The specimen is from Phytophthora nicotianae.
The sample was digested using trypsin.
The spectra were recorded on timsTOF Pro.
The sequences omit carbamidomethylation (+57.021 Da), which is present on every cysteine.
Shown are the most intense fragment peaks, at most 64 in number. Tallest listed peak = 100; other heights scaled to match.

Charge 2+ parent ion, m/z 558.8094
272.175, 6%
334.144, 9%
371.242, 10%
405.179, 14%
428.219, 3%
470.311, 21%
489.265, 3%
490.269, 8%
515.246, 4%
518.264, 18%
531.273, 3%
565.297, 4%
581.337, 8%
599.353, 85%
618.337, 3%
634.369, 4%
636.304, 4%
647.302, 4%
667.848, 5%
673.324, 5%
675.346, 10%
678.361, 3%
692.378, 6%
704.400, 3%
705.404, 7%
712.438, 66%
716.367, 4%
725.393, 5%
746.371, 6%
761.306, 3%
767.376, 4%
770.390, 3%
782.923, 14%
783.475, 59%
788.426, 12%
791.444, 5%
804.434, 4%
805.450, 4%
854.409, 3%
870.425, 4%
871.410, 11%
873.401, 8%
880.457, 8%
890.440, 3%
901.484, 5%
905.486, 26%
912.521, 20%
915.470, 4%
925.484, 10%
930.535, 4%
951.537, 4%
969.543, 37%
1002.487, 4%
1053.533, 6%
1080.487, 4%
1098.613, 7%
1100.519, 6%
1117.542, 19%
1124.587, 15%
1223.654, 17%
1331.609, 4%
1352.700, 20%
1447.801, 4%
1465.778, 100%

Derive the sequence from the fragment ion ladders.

The precursor appears at m/z 558.8094 with charge 2+; its neutral mass is 1115.604 Da.

y series, read from the C-terminus, starting from water plus a proton (19.018):
y2 272.175: +253.157 = tentatively P + R, order unknown
y3 371.242: +99.067 = V
y4 470.311: +99.069 = V
y5 599.353: +129.042 = E
y6 712.438: +113.085 = L/I
y7 783.475: +71.037 = A
y8 912.521: +129.046 = E
y9 969.543: +57.022 = G
Final y -> MH+: 147.07 = F

From a start of one proton (1.007), the b ions read from the N-terminal end:
b? 334.144: +333.137 = tentatively F + W, order unknown
b? 405.179: +71.035 = A
b? 518.264: +113.085 = L/I
b? 647.302: +129.038 = E
b? 746.371: +99.069 = V
End of the b ladder to MH+ - H2O: 352.23 = an unresolved gap

That gives FGEALEVV<253.157>; these steps do not settle the rest. Mass does not tell L from I, so L stands for either.

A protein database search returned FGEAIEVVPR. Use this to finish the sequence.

Gap 253.157 -> PR (253.154)
The peptide's calculated mass is 1115.598 Da.

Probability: 99%
Assigned peaks: 272.175 y2, 371.242 y3, 470.311 y4, 599.353 y5, 712.438 y6, 783.475 y7, 912.521 y8, 969.543 y9, 334.144 b3, 405.179 b4, 518.264 b5, 647.302 b6, 746.371 b7, 581.337 y5-H2O, 951.537 y9-H2O, 490.269 a5